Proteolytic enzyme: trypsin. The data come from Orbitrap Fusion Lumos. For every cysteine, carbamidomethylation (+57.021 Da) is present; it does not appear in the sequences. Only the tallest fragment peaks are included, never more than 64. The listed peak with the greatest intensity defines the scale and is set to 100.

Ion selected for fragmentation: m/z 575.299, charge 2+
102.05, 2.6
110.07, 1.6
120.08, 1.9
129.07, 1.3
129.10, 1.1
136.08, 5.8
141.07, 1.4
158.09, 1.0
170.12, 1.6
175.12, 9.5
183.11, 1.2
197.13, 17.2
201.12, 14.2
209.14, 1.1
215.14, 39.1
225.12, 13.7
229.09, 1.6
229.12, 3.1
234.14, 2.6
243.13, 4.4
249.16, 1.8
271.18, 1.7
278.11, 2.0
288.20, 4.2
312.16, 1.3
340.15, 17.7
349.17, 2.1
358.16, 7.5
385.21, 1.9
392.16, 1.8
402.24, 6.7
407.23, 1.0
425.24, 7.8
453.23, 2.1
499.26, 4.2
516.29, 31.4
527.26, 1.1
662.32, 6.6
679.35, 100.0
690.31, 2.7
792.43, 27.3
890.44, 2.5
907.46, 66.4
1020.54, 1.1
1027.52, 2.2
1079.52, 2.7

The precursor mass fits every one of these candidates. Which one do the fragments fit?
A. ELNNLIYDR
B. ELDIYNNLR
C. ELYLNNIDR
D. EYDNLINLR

B (ELDIYNNLR). b and y ions matched in the spectrum: 4 for A, 10 for B, 4 for C and 4 for D.

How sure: 99%
Interpreted peaks:
- a1, 102.05
- imm. Y, 136.08
- y1-NH3, 158.09
- y1, 175.12
- internal-LD-CO, 201.12
- a2, 215.14
- b2-H2O, 225.12
- internal-NN, 229.09
- internal-LD, 229.12
- b2, 243.13
- y2-NH3, 271.18
- internal-YN, 278.11
- y2, 288.20
- b3-H2O, 340.15
- b3, 358.16
- y3-NH3, 385.21
- internal-YNN, 392.16
- y3, 402.24
- b4-H2O, 453.23
- y4-NH3, 499.26
- y4, 516.29
- y5-NH3, 662.32
- y5, 679.35
- y6, 792.43
- y7-NH3, 890.44
- y7, 907.46
- y8, 1020.54